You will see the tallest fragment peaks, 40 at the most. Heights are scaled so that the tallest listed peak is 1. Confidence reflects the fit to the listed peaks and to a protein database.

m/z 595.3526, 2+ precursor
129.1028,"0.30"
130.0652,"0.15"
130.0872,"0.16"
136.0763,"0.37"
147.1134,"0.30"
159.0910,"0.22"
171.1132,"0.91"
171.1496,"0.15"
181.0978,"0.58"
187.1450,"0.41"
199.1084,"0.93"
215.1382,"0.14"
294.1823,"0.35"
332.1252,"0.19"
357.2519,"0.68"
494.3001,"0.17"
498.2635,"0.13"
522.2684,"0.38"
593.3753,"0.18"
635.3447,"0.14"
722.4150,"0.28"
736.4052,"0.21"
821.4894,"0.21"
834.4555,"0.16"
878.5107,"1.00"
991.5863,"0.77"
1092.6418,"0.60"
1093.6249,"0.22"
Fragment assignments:
  147.1134 y1
  357.2519 y3
  494.3001 y4
  593.3753 y5
  722.4150 y6
  821.4894 y7
  878.5107 y8
  991.5863 y9
  1092.6418 y10
  199.1084 b2
  129.1028 y1-H2O
  130.0872 y1-NH3
  181.0978 b2-H2O
  294.1823 b3-H2O
  171.1132 a2
  187.1450 int TL-CO
  215.1382 int TL
Interpretation: PTLGVEVHPLK (0.99)
Modifications: none; Monoisotopic mass: 1188.6867 Da; Precursor error: +3.3 ppm; Backbone bonds with an ion: 9 of 10; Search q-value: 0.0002; Precursor neutral mass: 1188.691 Da; Termini: one end was not made by the enzyme

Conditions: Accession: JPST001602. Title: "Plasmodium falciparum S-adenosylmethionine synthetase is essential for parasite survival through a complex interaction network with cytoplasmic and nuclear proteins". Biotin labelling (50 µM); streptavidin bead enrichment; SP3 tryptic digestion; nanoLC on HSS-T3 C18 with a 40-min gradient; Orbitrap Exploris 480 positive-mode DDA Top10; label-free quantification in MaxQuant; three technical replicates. Sample details: organism: Plasmodium falciparum; strain: NF54; extract: streptavidin pull-down of biotinylated proteins; method: nanoLC-MS/MS Orbitrap Exploris 480 DDA positive mode. Protein cleavage by trypsin. The peptide ions were fragmented by HCD.